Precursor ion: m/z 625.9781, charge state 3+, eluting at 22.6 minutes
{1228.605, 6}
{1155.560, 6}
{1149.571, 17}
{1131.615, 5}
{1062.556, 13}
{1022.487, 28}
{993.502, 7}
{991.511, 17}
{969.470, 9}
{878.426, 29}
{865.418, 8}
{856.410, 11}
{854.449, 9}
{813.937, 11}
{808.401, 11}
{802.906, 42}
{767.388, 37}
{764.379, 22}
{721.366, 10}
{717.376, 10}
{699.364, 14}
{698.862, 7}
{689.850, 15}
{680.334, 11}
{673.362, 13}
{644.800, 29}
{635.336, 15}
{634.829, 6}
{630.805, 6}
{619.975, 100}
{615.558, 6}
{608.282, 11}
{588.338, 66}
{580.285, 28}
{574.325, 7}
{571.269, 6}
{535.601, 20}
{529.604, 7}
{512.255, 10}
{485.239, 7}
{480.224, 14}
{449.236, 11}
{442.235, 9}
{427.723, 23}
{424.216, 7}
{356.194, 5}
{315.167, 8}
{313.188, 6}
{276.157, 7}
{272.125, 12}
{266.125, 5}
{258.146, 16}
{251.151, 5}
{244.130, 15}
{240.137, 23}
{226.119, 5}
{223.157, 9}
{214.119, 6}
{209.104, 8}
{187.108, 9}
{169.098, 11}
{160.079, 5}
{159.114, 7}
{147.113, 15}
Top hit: N[Deamidated]GVAHQLSVDHEPSKEK
Estimated confidence: 98%
Modifications: deamidation on N1
Formula: C79H126N24O29
Precursor error: +0.1 ppm
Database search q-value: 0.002
Taxon: Arabidopsis thaliana
Stretches of unproven order: N1-V3, P13-K15
Interpreted peaks: 147.113 y1 | 276.157 y2 | 588.338 y5 | 717.376 y6 | 854.449 y7 | 427.723 y7++ | 969.470 y8 | 485.239 y8++ | 1155.560 y10 | 634.829 y11++ | 698.862 y12++ | 767.388 y13++ | 802.906 y14++ | 272.125 b3 | 480.224 b5 | 608.282 b6 | 721.366 b7 | 808.401 b8 | 1022.487 b10 | 580.285 b11++ | 644.800 b12++ | 865.418 b16++ | 258.146 y2-H2O | 699.364 y6-H2O | 689.850 y12-H2O++ | 571.269 b11-H2O++ | 856.410 b16-H2O++ | 244.130 a3 | 619.975 precursor-H2O+++ | 159.114 int SV-CO | 169.098 int SV-H2O | 187.108 int SV | 209.104 int AH | 266.125 int HQ | 313.188 int PSK | 442.235 int EPSK

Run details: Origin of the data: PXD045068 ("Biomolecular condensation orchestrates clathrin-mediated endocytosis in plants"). The sample under study is from Arabidopsis thaliana. The sample: strain: PSB-D; material: cell suspension culture. The protease here was trypsin. Instrument for these spectra: Q Exactive.